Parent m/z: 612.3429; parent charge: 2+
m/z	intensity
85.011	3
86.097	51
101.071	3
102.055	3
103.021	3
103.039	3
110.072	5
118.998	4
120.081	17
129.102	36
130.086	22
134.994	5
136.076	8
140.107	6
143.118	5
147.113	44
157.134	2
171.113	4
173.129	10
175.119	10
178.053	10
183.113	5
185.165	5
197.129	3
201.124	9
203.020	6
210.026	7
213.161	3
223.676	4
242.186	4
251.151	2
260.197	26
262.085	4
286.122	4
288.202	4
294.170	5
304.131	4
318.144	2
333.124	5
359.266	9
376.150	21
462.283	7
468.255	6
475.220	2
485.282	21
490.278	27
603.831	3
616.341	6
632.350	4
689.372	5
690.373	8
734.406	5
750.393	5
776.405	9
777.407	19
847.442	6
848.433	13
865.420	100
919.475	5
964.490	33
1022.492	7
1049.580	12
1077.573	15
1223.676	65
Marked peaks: 147.113 = y1; 260.197 = y2; 359.266 = y3; 734.406 = y6; 490.278 = b4; 294.170 = b5^2+; 750.393 = b6; 865.420 = b7; 964.490 = b8; 1077.573 = b9; 129.102 = y1-H2O; 130.086 = y1-NH3; 242.186 = y2-H2O; 462.283 = a4; 1049.580 = a9; 603.831 = precursor-NH3^2+; 1223.676 = precursor; 185.165 = int(VL-CO); 213.161 = int(VL); 376.150 = int(PYD); 475.220 = int(PYDV); 86.097 = imm(L/I); 136.076 = imm(Y)
Candidate peptides:
1) RGYIPYDVLK: almost certain, 99%
Chemical formula: C58H90N14O15
Theoretical neutral mass: 1222.6710 Da
Precursor error: +0.2 ppm
Matched intensity: 66%
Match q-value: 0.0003
Precursor neutral mass: 1222.671 Da
Order not shown by the fragments: R1-I4

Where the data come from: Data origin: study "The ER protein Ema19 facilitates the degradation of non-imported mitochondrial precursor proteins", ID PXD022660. The study's record names Chlamydomonas reinhardtii and Saccharomyces cerevisiae. Experimental condition: material: cell lysate; medium: full medium with 2% glucose; extract: GFP-Trap co-immunoprecipitation, on-bead tryptic digest. Protein digestion was performed with trypsin. Tandem mass spectra were obtained on Q Exactive HF. Charge deconvolution was applied to those fragments whose charge was readable.